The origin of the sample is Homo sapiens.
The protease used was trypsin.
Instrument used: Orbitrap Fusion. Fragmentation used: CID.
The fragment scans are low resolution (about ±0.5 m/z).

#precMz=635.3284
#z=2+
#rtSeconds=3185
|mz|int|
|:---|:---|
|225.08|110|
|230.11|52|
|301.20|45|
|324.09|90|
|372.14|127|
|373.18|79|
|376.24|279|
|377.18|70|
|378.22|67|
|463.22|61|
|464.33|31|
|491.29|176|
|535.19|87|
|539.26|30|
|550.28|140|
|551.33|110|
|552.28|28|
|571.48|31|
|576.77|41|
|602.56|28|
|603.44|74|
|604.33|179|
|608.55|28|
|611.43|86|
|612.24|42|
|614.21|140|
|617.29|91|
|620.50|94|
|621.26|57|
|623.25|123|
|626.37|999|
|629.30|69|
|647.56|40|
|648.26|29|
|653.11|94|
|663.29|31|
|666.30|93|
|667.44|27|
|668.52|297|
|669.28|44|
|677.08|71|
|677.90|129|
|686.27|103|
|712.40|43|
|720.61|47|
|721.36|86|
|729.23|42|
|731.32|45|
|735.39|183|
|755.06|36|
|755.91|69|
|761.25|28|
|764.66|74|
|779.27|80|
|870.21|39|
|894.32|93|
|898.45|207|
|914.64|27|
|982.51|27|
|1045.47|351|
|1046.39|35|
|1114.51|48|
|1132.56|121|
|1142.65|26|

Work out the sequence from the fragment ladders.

For the precursor at m/z 635.3284 in charge state 2+, the neutral mass is 1268.642 Da.

In the y series, reading runs from the C-terminus and begins at water plus a proton (19.018):
y1 376.24: +357.22 = K(+229.16)
y2 491.29: +115.05 = D
y3 604.33: +113.04 = L/I
y4 735.39: +131.06 = M
y5 898.45: +163.06 = Y
y6 1045.47: +147.02 = F
y7 1132.56: +87.09 = S
Remaining mass between the last y ion and MH+: 137.09 = H

b series (read from the N-terminus; start 1.007, a proton):
b2 225.08: +224.07 = possibly H + S (order not shown)
b3 372.14: +147.06 = F
b4 535.19: +163.05 = Y
b5 666.30: +131.11 = M
b6 779.27: +112.97 = L/I
b7 894.32: +115.05 = D
Last b ion to MH+ minus water: 357.32 = K(+229.16)

This spectrum was matched to HSFYMLDK(tmt), which has a computed mass of 1268.643 Da. These steps cannot tell L from I.

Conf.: firm, 99%
Marked peaks: 225.08 [b(2)], 372.14 [b(3)], 376.24 [y(1)], 377.18 [y(1)+i], 491.29 [y(2)], 535.19 [b(4)], 604.33 [y(3)], 626.37 [prec-H2O(2+)], 648.26 [b(5)-H2O], 666.30 [b(5)], 667.44 [b(5)+i], 735.39 [y(4)], 761.25 [b(6)-H2O], 779.27 [b(6)], 894.32 [b(7)], 898.45 [y(5)], 1045.47 [y(6)], 1046.39 [y(6)+i], 1114.51 [y(7)-H2O], 1132.56 [y(7)]